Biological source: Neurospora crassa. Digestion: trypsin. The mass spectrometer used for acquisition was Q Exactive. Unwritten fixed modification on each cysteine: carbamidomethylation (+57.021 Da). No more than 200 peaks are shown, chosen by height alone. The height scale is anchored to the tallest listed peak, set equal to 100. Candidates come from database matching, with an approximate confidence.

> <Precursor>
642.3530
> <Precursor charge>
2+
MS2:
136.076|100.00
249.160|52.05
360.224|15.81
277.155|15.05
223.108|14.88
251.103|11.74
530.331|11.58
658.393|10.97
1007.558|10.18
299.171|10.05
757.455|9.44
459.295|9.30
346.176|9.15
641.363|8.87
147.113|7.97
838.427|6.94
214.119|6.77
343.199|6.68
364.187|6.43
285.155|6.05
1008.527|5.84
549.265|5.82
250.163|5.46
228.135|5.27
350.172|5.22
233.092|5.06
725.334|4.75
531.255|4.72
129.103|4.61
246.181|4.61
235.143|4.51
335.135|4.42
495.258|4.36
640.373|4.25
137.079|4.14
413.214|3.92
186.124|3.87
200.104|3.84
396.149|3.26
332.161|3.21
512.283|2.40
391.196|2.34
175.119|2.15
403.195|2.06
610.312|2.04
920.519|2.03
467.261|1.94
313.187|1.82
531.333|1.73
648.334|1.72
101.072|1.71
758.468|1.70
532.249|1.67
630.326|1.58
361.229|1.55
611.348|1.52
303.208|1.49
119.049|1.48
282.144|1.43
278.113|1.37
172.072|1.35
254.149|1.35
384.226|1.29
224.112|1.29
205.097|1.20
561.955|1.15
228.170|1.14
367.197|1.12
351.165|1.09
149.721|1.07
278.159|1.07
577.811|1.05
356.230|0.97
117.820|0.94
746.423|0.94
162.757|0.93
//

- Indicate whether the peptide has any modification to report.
  Modifications to report: none.

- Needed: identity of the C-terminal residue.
  Lysine, i.e. K.

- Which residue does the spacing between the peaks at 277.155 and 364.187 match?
  The difference is 87.032, which corresponds to serine (S), residue mass 87.032.

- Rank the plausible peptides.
  LYSYVQAVNVK
Assignment confidence: high, 99%

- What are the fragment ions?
  101.072: imm(Q)
129.103: y(1)-H2O
136.076: imm(Y)
137.079: imm(Y) isotope
147.113: y(1)
186.124: internal VN-CO
200.104: internal QA
214.119: internal VN
223.108: internal YS-CO
224.112: internal YS-CO isotope
228.135: internal VQ
228.170: y(2)-H2O
233.092: internal YS-H2O
246.181: y(2)
249.160: a(2)
250.163: a(2) isotope
251.103: internal YS
277.155: b(2)
278.159: b(2) isotope
285.155: internal AVN
299.171: internal VQA
313.187: internal VNV
332.161: internal SYV-H2O
343.199: y(3)-NH3
346.176: b(3)-H2O
350.172: internal SYV
360.224: y(3)
361.229: y(3) isotope
364.187: b(3)
384.226: internal AVNV
391.196: internal YVQ
413.214: internal QAVN
459.295: y(4)
530.331: y(5)
531.333: y(5) isotope
658.393: y(6)
757.455: y(7)
920.519: y(8)
1007.558: y(9)

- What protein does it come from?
  60s ribosomal protein (NCU08344, Q7RW15), residues 100 to 110.

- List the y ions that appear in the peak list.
  y1, y2, y3, y4, y5, y6, y7, y8 and y9.

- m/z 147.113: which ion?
  m/z 147.113 is y(1): the last residue (K), charge 1+.